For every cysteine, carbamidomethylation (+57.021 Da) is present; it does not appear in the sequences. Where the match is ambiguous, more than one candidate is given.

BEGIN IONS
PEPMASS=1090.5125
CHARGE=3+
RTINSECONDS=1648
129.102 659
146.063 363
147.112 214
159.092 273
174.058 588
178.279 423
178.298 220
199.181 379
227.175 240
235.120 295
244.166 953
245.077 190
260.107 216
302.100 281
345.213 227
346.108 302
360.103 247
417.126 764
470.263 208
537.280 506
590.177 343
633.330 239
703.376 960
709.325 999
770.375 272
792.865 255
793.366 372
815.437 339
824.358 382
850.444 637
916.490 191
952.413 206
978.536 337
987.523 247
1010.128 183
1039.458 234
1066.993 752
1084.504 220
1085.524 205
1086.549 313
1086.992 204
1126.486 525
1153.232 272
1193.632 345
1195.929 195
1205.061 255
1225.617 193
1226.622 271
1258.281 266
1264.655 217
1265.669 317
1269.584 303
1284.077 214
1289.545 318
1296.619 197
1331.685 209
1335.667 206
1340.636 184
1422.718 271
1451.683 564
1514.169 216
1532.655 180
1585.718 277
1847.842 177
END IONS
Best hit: ILQDYVEHQVDDEMMSAASQKFPFNTPK with an M+1 precursor
Conf.: possible
Other candidates: ILQDYVEHQ[+0.9840]VDDEMMSAASQKFPFNTPK (unlikely)
Neutral mass: 3268.516 Da (M+1 peak)
Fragment matches (first sequence): 129.102 y1-H2O, 147.112 y1, 199.181 a2, 227.175 b2, 244.166 y2, 345.213 y3, 360.103 internal-DDE, 470.263 b4, 633.330 b5, 703.376 y6, 792.865 b13++, 793.366 b13++ 13C, 850.444 y7, 978.536 y8, 1084.504 precursor-NH3+++, 1193.632 y10, 1225.617 b10, 1226.622 b10 13C, 1264.655 y11, 1265.669 y11 13C, 1340.636 b11, 1422.718 y13

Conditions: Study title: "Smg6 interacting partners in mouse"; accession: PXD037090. The sample was obtained from Mus musculus. Experimental condition: material: chromatoid body from testis; genotype: control (Smg6 floxed, Ngn3-Cre negative); extract: DDX4 immunoprecipitation (chromatoid body isolation). The proteins were cleaved with trypsin. Instrument and fragmentation method: LTQ Orbitrap Elite, HCD.